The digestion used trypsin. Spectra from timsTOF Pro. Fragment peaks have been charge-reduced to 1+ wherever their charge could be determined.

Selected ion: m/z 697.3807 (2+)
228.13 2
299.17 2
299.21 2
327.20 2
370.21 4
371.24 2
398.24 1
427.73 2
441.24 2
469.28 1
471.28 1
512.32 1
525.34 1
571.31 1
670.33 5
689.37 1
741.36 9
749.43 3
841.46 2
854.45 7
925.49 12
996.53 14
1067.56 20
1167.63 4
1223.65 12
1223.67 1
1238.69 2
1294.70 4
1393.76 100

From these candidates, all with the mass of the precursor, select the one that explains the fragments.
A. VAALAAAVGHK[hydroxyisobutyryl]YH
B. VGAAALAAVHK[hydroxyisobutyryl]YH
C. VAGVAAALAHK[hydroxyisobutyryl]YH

Answer: C, VAGVAAALAHK[hydroxyisobutyryl]YH. b and y ions that find a matching peak: 4 for A, 6 for B and 14 for C.

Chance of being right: 90%
Matched peaks: b3 228.13, int. AGVA 299.17, a4 299.21, b4 327.20, b5 398.24, y6++ 427.73, b6 469.28, y4 670.33, y5 741.36, y6 854.45, y7 925.49, y8 996.53, y9 1067.56, y11 1223.65, b12 1238.69, y12 1294.70, p 1393.76